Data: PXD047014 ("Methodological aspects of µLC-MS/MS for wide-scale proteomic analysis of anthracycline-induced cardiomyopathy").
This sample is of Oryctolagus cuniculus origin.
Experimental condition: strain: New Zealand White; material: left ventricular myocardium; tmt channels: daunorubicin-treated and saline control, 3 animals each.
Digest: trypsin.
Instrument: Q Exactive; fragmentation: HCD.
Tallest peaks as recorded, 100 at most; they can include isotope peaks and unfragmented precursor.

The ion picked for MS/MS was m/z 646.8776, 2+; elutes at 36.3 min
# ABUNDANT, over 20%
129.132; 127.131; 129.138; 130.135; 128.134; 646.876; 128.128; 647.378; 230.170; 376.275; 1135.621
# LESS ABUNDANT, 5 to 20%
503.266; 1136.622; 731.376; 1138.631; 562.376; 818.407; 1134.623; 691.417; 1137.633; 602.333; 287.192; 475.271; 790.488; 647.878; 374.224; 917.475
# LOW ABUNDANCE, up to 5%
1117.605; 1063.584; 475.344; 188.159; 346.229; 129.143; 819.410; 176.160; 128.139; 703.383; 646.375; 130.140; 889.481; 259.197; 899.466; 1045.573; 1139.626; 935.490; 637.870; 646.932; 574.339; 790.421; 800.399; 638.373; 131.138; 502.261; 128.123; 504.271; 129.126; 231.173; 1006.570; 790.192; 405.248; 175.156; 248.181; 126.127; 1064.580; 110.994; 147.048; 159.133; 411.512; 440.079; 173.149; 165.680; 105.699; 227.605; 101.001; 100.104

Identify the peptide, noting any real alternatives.
(tmt)-GSEVESVK(tmt), probability 99%

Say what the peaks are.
[(376.275, "y1"), (475.344, "y2"), (562.376, "y3"), (691.417, "y4"), (790.488, "y5"), (1006.570, "y7"), (287.192, "b1"), (374.224, "b2"), (503.266, "b3"), (602.333, "b4"), (731.376, "b5"), (818.407, "b6"), (917.475, "b7"), (800.399, "b6-H2O"), (899.466, "b7-H2O"), (259.197, "a1"), (346.229, "a2"), (475.271, "a3"), (574.339, "a4"), (703.383, "a5"), (889.481, "a7"), (637.870, "parent-H2O++"), (646.876, "parent++"), (230.170, "intact tag"), (126.127, "reporter ion"), (127.131, "reporter ion"), (128.123, "reporter ion"), (128.128, "reporter ion"), (128.134, "reporter ion"), (128.139, "reporter ion"), (129.126, "reporter ion"), (129.132, "reporter ion"), (129.138, "reporter ion"), (129.143, "reporter ion"), (130.135, "reporter ion"), (130.140, "reporter ion"), (131.138, "reporter ion"), (231.173, "intact tag iso1"), (504.271, "b3 iso1"), (638.373, "parent-H2O++ iso1"), (647.378, "parent++ iso1"), (647.878, "parent++ iso2"), (819.410, "b6 iso1")]

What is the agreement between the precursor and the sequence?
The theoretical m/z is 646.8767, which gives an error of +1.3 ppm.

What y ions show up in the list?
y1, y2, y3, y4, y5 and y7.

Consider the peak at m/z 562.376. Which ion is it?
m/z 562.376: y3, the last 3 residues (SVK), charge 1+.